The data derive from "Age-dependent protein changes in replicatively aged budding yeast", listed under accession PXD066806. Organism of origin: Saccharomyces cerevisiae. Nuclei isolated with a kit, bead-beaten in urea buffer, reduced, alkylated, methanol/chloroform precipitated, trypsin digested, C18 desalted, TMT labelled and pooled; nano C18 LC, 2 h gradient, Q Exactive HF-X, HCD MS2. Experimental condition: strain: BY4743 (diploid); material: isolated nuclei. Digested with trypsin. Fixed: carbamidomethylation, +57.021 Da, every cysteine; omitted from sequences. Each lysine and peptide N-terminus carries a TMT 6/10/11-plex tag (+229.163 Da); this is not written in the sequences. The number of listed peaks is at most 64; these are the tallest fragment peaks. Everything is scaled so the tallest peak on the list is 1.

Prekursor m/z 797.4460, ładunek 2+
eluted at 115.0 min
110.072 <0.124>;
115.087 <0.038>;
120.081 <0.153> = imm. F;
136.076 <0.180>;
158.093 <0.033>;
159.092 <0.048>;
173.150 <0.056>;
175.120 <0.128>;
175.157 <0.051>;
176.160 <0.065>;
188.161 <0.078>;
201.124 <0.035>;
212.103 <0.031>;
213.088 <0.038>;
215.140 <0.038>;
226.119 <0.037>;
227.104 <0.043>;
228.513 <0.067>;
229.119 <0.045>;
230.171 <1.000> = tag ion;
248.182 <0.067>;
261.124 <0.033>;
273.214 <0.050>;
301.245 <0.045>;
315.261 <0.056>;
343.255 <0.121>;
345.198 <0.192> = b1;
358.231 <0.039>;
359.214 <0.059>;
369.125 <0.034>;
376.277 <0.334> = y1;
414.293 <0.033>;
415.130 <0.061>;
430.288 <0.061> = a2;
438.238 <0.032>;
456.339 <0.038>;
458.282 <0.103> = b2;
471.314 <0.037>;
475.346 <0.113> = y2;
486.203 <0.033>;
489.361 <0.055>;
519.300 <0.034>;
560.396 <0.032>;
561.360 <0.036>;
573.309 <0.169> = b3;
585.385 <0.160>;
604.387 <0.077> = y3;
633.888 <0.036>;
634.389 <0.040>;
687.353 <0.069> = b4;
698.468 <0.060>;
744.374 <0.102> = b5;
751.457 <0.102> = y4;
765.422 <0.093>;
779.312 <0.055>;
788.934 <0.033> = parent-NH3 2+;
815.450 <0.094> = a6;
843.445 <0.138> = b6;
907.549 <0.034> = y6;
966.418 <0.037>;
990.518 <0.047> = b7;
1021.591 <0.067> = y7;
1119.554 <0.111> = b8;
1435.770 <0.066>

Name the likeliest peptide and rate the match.
DIDNGVFEVK [0.99]

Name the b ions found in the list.
b1, b2, b3, b4, b5, b6, b7 and b8.

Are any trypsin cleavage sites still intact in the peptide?
There are none.